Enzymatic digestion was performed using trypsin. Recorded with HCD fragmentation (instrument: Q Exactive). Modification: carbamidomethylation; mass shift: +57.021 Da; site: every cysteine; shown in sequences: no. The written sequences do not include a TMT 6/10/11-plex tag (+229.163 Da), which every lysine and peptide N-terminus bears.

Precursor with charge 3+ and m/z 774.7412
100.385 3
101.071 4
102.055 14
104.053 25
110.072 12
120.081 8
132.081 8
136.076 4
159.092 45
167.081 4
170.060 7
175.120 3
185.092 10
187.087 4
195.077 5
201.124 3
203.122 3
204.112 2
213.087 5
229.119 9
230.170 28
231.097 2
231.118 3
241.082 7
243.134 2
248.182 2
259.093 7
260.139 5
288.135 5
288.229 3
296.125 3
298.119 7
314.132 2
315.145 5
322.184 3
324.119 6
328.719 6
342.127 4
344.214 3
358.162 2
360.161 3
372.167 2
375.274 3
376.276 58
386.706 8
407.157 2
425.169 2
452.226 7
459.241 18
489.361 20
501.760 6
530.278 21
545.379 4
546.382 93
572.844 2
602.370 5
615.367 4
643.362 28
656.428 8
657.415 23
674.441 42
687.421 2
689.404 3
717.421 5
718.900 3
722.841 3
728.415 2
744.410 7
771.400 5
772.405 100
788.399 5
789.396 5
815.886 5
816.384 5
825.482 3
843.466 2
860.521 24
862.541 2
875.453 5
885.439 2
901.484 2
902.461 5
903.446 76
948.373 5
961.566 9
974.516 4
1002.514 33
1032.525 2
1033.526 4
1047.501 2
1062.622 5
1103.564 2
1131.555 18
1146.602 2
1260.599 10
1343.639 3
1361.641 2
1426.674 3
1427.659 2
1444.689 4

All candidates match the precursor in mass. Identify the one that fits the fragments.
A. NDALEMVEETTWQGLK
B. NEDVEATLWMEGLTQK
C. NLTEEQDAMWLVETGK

A - NDALEMVEETTWQGLK.

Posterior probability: 0.99
Peak annotations:
101.071: Imm-Q
102.055: Imm-E
104.053: Imm-M
159.092: Imm-W
201.124: int VE-CO
203.122: int MV-CO
213.087: int ET-H2O
229.119: int VE
230.170: tag ion
231.097: int ET
231.118: int MV
241.082: int EE-H2O
243.134: int LE
259.093: int EE
260.139: int TW-CO
288.135: int TW
315.145: int WQ
344.214: b1
358.162: int VEE
360.161: int EMV
372.167: int WQG
376.276: y1
459.241: b2
489.361: y2
530.278: b3
546.382: y3
615.367: a4
643.362: b4
656.428: y4-H2O
657.415: y4-NH3
674.441: y4
744.410: a5
772.405: b5
860.521: y5
875.453: a6
885.439: b6-H2O
903.446: b6
961.566: y6
974.516: a7
1002.514: b7
1062.622: y7
1103.564: a8
1131.555: b8
1260.599: b9
1343.639: b10-H2O
1361.641: b10
1444.689: b11-H2O